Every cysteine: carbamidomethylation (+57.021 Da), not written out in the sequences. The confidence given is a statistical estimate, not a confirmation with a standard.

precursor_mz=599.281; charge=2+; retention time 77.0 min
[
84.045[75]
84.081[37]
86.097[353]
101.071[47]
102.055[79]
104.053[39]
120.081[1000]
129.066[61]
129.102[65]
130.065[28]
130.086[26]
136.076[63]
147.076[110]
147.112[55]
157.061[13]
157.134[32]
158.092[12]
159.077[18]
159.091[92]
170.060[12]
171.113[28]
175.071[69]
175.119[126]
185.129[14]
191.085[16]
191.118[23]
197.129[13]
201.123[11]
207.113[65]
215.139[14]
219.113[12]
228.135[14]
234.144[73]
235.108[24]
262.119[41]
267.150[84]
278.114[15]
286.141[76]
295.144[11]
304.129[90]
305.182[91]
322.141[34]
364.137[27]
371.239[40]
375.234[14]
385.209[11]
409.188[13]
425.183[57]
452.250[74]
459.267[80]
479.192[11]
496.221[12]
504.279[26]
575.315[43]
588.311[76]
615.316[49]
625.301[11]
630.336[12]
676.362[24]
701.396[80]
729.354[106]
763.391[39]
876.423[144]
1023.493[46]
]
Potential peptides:
1. SSFFNYFASK (99%)
PTMs: none
Calculated mass: 1196.5502 Da
Backbone bonds with an ion: 8 of 9
Neutral mass: 1196.547 Da
Annotation: 147.112 [y_1+]; 234.144 [y_2+]; 305.182 [y_3+]; 452.250 [y_4+]; 615.316 [y_5+]; 729.354 [y_6+]; 876.423 [y_7+]; 1023.493 [y_8+]; 175.071 [b_2+]; 322.141 [b_3+]; 129.102 [y_1-H2O+]; 130.086 [y_1-NH3+]; 157.061 [b_2-H2O+]; 304.129 [b_3-H2O+]; 147.076 [a_2+]; 159.077 [int(AS)]; 191.118 [int(FA-CO)]; 207.113 [int(SF-CO)]; 219.113 [int(FA)]; 235.108 [int(SF)]; 262.119 [int(FN)]; 267.150 [int(FF-CO)]; 278.114 [int(NY)]; 295.144 [int(FF)]; 409.188 [int(FFN)]; 425.183 [int(FNY)]; 496.221 [int(SFFN)]; 84.081 [imm(K-NH3)]; 120.081 [imm(F)]; 136.076 [imm(Y)]

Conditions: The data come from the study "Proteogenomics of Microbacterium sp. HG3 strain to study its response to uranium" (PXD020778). Sample source (organism): Microbacterium sp. Enzymatic digestion was performed using trypsin. Instrument used: Q Exactive HF.